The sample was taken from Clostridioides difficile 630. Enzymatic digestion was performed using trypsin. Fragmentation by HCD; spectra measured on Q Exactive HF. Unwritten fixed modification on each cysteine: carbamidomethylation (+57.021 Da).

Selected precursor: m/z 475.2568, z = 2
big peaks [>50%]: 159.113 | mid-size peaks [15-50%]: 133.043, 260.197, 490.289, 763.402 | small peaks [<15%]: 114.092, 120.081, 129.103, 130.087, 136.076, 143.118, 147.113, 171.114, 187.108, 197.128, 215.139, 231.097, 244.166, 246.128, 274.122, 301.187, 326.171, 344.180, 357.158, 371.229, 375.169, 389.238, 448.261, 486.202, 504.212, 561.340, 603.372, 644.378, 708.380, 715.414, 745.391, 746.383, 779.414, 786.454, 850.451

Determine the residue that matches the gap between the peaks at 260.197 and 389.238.
The gap amounts to 129.041; the matching residue is glutamate (E) at residue mass 129.043.

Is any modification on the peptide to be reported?
No reportable modification.

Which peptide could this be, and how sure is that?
{"SVCLTELK": "very strong"}

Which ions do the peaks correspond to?
ion	m/z
y1-H2O	129.10
y1-NH3	130.09
imm C(cam)	133.04
y1	147.11
a2	159.11
b2	187.11
int(LT-H2O)	197.13
int(LT)	215.14
int(TE)	231.10
int(CL-CO)	246.13
y2	260.20
int(CL)	274.12
int(LTE-H2O)	326.17
int(LTE)	344.18
int(CLT-H2O)	357.16
y3-H2O	371.23
int(CLT)	375.17
y3	389.24
y4	490.29
int(CLTE)	504.21
y5	603.37
y6-H2O	745.39
y6-NH3	746.38
y6	763.40